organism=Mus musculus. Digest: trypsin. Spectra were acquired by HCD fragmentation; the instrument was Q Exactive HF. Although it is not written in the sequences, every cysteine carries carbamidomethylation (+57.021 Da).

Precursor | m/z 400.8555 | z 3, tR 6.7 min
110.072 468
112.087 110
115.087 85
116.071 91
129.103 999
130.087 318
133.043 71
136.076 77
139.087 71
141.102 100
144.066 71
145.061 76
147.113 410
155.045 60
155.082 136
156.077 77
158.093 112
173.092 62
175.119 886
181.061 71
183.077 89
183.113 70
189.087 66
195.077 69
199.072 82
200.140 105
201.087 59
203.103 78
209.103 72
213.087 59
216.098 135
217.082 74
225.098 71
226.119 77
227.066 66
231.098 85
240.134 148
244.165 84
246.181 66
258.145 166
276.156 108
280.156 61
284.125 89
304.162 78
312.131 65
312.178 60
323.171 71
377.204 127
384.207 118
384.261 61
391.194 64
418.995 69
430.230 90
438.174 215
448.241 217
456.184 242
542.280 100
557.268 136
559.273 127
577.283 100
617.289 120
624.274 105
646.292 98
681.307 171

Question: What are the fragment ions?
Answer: 129.103 [y1-H2O], 110.072 [immonium H], 147.113 [y1], 130.087 [y1-NH3], 456.184 [b5], 448.241 [y4], 438.174 [b5-H2O], 258.145 [y2-H2O], 557.268 [y11++], 377.204 [y3], 559.273 [y5-H2O], 276.156 [y2], 624.274 [b7], 577.283 [y5], 430.230 [y4-H2O], 226.119 [internal-GPA], 312.131 [b3]

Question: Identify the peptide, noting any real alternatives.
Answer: SSHSGPAEATEK
Estimated probability: 99%
Close rivals: none in contention

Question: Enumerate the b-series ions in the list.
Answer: b3, b5 and b7.

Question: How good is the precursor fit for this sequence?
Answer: By calculation the m/z is 400.8546, which means an error of +2.4 ppm.

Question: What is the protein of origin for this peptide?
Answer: C-type mannose receptor 2 (Mrc2, Q64449), residues 1454 to 1465.